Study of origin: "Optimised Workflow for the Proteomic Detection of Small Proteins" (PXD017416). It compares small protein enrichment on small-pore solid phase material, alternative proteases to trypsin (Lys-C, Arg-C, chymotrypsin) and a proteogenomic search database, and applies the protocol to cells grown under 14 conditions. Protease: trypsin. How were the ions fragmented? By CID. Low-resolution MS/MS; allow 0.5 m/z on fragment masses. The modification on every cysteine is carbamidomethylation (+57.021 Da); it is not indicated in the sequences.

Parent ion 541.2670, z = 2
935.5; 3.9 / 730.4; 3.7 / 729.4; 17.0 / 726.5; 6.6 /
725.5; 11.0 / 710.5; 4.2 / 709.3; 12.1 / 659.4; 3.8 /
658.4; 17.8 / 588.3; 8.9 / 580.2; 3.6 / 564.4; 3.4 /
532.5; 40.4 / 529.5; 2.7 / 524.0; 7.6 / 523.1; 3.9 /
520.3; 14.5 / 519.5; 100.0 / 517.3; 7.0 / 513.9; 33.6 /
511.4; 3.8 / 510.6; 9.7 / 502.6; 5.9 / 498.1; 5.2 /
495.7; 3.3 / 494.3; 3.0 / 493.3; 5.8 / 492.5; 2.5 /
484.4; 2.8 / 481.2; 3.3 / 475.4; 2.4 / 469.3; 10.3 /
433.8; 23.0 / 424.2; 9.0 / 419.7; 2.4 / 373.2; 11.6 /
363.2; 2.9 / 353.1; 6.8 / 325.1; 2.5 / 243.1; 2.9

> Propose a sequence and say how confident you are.
[Carbamyl]-TAHAGVEPEK [0.85]

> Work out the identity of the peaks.
a3	325.1
b3	353.1
y3	373.2
b4	424.2
y8++	433.8
y9++	469.3
b5	481.2
precursor-H2O++	532.5
b6	580.2
y6	658.4
y6 isotope	659.4
b7	709.3
b7 isotope	710.5
y7	729.4
y7 isotope	730.4
b9	935.5

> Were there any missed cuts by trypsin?
There are none.

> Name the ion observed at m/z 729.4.
m/z 729.4 is due to y7, that is, the last 7 residues (AGVEPEK), charge 1+.